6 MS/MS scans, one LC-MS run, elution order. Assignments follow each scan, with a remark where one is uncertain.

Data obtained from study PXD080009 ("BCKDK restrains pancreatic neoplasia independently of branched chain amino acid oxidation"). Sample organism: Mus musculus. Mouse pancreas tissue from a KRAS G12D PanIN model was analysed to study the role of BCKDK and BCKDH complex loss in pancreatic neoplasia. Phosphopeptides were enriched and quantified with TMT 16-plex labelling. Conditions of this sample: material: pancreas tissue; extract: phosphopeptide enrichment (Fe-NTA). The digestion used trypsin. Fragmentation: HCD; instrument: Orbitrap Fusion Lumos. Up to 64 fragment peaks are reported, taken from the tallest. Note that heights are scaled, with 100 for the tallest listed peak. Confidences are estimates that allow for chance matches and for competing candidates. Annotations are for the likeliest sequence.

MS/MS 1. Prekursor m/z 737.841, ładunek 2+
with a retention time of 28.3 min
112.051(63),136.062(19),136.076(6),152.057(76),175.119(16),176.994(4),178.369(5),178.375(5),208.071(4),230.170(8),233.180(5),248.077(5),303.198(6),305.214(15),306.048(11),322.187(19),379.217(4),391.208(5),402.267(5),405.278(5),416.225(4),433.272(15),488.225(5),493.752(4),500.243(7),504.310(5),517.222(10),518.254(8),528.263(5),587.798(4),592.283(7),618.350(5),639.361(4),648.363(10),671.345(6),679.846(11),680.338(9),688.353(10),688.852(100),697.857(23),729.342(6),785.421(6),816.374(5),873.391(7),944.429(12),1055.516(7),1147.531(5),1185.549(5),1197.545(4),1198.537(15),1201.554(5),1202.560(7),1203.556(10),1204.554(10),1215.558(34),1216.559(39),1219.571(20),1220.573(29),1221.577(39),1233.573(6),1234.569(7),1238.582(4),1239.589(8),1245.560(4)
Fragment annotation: 688.852 -> precursor-H3PO4++ | 322.187 -> y2 | 175.119 -> y1 | 433.272 -> b1 | 305.214 -> cleaved tag | 944.429 -> y9-H3PO4 | 648.363 -> b4 | 592.283 -> y5-H3PO4 | 873.391 -> y8-H3PO4 | 1055.516 -> b8-H3PO4 | 785.421 -> b5 | 816.374 -> y7-H3PO4 | 391.208 -> y3-H3PO4 | 504.310 -> b2 | 405.278 -> a1 | 528.263 -> b8-H3PO4++ | 493.752 -> b7++
Leading candidate: (tmtpro)-QAGSHSNS(ph)FR (confidence 0.98)
Elemental formula: C52[13C]7H93N18[15N]2O22P
Calculated mass: 1473.6686 Da
Intensity explained: 29%
Source protein: Receptor-type tyrosine-protein phosphatase alpha (Ptpra, P18052)
Precursor neutral mass: 1473.667 Da

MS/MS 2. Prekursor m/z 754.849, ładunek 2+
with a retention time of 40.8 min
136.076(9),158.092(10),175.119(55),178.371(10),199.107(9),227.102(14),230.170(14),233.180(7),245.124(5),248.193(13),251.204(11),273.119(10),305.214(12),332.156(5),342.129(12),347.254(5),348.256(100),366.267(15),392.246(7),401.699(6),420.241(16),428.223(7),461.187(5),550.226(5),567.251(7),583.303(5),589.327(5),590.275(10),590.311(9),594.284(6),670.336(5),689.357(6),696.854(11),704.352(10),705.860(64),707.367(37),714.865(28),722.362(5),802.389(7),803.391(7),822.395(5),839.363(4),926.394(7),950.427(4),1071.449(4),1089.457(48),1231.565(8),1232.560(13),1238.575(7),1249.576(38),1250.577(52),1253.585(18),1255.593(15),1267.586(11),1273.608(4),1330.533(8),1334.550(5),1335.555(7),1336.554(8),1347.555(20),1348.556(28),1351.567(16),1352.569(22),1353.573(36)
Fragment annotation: 175.119 -> y1 | 1089.457 -> y10 | 420.241 -> b1 | 305.214 -> cleaved tag | 158.092 -> y1-NH3 | 273.119 -> y2-NH3 | 136.076 -> immonium Y | 392.246 -> a1 | 567.251 -> y5 | 926.394 -> y9 | 550.226 -> y5-NH3 | 583.303 -> b2 | 670.336 -> b3 | 1071.449 -> y10-H2O | 839.363 -> y8
Leading candidate: (tmtpro)-DYSGSQGGYDR (confidence 0.99)
Elemental formula: C57[13C]7H94N16[15N]2O24
Calculated mass: 1507.6864 Da
Intensity explained: 21%
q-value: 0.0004
Source protein: RNA-binding protein 3 (Rbm3, O89086)
Precursor neutral mass: 1507.683 Da

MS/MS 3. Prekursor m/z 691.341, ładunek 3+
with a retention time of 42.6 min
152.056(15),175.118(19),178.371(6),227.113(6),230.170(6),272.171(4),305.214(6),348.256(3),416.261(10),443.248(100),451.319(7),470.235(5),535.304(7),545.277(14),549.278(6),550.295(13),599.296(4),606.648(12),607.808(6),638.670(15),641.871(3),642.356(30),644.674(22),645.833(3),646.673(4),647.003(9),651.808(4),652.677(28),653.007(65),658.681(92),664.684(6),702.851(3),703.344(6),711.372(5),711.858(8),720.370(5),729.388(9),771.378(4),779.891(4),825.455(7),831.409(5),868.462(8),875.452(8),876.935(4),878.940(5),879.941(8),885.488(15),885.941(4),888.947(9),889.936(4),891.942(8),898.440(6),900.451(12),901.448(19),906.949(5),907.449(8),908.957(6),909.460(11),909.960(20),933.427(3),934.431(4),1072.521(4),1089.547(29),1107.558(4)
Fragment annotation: 443.248 -> y7++ | 658.681 -> precursor-H3PO4+++ | 642.356 -> y5 | 1089.547 -> b7-H3PO4 | 175.118 -> y1 | 885.488 -> y7 | 545.277 -> b7-H3PO4++ | 550.295 -> y9++ | 416.261 -> y3 | 868.462 -> y7-NH3 | 875.452 -> b5-H3PO4 | 535.304 -> b2 | 607.808 -> y10++ | 305.214 -> cleaved tag | 470.235 -> internal-SRPE | 720.370 -> y12-H3PO4++ | 779.891 -> b11-H3PO4++ | 599.296 -> y10-NH3++
Leading candidate: (tmtpro)-TES(ph)RDVDSRPEIQR (confidence 0.95); alternatively (tmtpro)-T(ph)ESRDVDSRPEIQR (confidence 0.05)
Positional isomers that this scan does not fully resolve.
Elemental formula: C75[13C]7H140N25[15N]2O33P
Calculated mass: 2071.0020 Da
Intensity explained: 47%
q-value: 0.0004
Source protein: CKLF-like MARVEL transmembrane domain-containing protein 4 (Cmtm4, Q8CJ61)
Precursor neutral mass: 2071.001 Da

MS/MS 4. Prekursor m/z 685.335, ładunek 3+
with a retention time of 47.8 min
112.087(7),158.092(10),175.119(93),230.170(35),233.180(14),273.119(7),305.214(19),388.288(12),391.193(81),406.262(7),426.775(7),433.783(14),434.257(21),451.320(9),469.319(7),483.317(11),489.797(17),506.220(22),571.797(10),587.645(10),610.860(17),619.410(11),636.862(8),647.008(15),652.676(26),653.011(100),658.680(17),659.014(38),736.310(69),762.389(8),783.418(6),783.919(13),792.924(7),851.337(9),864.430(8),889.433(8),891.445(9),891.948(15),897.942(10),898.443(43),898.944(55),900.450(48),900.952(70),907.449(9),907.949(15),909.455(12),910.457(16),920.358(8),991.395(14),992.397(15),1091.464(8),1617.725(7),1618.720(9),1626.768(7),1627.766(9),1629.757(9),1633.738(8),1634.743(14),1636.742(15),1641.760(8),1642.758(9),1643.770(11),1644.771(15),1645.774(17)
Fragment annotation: 175.119 -> y1 | 391.193 -> y3 | 736.310 -> y6 | 652.676 -> precursor-H3PO4+++ | 506.220 -> y4 | 434.257 -> b1 | 305.214 -> cleaved tag | 610.860 -> b6-H3PO4++ | 992.397 -> y9-H3PO4 13C | 991.395 -> y9-H3PO4 | 433.783 -> b2++ | 483.317 -> b3++ | 158.092 -> y1-NH3 | 851.337 -> y7 | 920.358 -> y8-H3PO4 | 273.119 -> y2-NH3 | 406.262 -> a1 | 112.087 -> immonium R-NH3 | 783.418 -> b9-H3PO4++
Leading candidate: (tmtpro)-EK(tmtpro)VAS(ph)DTEDTDR (confidence 0.99)
Elemental formula: C69[13C]14H139N18[15N]4O35P
Calculated mass: 2052.9862 Da
Intensity explained: 36%
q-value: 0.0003
Source protein: Arginine-glutamic acid dipeptide repeats protein (Rere, Q80TZ9)
Precursor neutral mass: 2052.983 Da

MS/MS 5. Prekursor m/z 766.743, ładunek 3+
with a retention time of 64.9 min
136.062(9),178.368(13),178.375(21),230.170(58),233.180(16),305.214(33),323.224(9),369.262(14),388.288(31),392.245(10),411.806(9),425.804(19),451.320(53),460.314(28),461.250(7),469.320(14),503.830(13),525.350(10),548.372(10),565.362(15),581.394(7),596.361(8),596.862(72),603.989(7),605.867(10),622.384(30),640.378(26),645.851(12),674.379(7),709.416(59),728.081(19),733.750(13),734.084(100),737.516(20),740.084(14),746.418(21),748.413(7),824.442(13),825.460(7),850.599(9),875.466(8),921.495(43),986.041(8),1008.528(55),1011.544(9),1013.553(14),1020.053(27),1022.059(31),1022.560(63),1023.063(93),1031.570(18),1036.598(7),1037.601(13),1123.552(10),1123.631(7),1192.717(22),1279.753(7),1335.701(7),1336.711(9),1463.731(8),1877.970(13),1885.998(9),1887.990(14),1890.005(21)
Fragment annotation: 734.084 -> precursor-H3PO4+++ | 596.862 -> b6-H3PO4++ | 709.416 -> y4 | 1008.528 -> y7 | 451.320 -> y1 | 921.495 -> y6 | 305.214 -> cleaved tag | 622.384 -> y3 | 460.314 -> b3-H2O++ | 640.378 -> b7-H3PO4++ | 1192.717 -> b6-H3PO4 | 746.418 -> b9-H3PO4++ | 737.516 -> b1 | 425.804 -> b2++ | 565.362 -> y2 | 369.262 -> b1++ | 469.320 -> b3++ | 503.830 -> b4-H3PO4++ | 824.442 -> y5 | 645.851 -> b6++ | 1123.552 -> y8 | 850.599 -> b2 | 1463.731 -> y12-H3PO4 | 875.466 -> b12-H3PO4++ | 1279.753 -> b7-H3PO4 | 461.250 -> y6++
Leading candidate: (tmtpro)-K(tmtpro)LSS(ph)ADSPDSGNK(tmtpro) (confidence 0.55); alternatively (tmtpro)-K(tmtpro)LS(ph)SADSPDSGNK(tmtpro) (confidence 0.45)
Positional isomers that this scan does not fully resolve.
Precursor neutral mass: 2297.207 Da

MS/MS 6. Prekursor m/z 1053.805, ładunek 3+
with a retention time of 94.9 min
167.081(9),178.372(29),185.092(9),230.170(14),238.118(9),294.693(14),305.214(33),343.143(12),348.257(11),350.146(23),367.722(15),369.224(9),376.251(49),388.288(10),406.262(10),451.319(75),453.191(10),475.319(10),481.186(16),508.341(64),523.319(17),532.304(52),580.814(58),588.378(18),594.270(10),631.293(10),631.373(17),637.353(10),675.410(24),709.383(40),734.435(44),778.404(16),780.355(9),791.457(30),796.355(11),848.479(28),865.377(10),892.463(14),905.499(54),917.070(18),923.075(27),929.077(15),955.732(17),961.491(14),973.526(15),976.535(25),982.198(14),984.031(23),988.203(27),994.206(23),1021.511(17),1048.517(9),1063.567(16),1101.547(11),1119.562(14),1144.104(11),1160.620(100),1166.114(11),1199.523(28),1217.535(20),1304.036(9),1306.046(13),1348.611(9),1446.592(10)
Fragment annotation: 1160.620 -> y10 | 451.319 -> y1 | 508.341 -> y2 | 580.814 -> y10++ | 905.499 -> y7 | 532.304 -> b3-H3PO4 | 734.435 -> y4 | 305.214 -> cleaved tag | 791.457 -> y5 | 848.479 -> y6 | 1199.523 -> b10-H2O | 976.535 -> y8 | 1217.535 -> b10 | 1063.567 -> y9 | 367.722 -> y4++ | 961.491 -> b8-H3PO4 | 1119.562 -> b10-H3PO4 | 343.143 -> internal-PGGM | 796.355 -> b5-H2O | 1446.592 -> b12-H3PO4 | 637.353 -> y11++ | 406.262 -> b1 | 185.092 -> internal-PS | 167.081 -> internal-PS-H2O | 1048.517 -> b9-H3PO4
Leading candidate: (tmtpro)-TGS(ph)PSSSASAC(cam)S(ph)PGGMLPSAGGGPEGK(tmtpro) (confidence 0.95)
Elemental formula: C111[13C]14H207N31[15N]4O51P2S2
Calculated mass: 3158.3948 Da
Intensity explained: 54%
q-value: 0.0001
Source protein: Zinc finger protein 503 (Znf503, Q7TMA2)
Precursor neutral mass: 3158.393 Da